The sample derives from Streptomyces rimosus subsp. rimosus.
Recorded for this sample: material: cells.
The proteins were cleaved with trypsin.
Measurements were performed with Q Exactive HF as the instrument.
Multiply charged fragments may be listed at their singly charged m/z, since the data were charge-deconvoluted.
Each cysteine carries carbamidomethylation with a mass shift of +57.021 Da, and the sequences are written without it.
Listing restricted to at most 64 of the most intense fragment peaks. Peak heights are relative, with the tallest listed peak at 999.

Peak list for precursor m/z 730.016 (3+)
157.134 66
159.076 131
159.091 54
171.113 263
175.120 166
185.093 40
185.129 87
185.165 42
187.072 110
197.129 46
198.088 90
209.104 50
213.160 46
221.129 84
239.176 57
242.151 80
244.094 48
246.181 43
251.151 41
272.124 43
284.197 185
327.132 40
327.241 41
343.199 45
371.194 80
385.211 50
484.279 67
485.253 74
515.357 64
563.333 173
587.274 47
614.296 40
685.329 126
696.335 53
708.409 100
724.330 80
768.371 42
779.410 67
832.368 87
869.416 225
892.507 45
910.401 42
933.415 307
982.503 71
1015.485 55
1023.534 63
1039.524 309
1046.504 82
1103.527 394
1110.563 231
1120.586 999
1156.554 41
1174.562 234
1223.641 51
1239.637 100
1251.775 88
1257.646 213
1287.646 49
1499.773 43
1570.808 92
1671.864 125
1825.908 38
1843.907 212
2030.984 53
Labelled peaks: 175.120 -> y1 | 563.333 -> y5 | 779.410 -> y7 | 1023.534 -> y9 | 1120.586 -> y10 | 1257.646 -> y11 | 1499.773 -> y13 | 1570.808 -> y14 | 1671.864 -> y15 | 1843.907 -> y17 | 1015.485 -> y19^2 | 159.076 -> b2 | 1239.637 -> y11-18 | 1825.908 -> y17-18 | 198.088 -> b3-18 | 327.132 -> b4-18 | 242.151 -> internal GIA | 244.094 -> internal GEG
Suggested sequence: GTGEGDTAELHPMLTDFGIAR
ID confidence: 0.99
Modified residues: none; Intensity explained: 38%; Bond coverage: 11 of 20; Source protein: non-specific serine/threonine protein kinase (prkC4, A0ABY3ZAK3)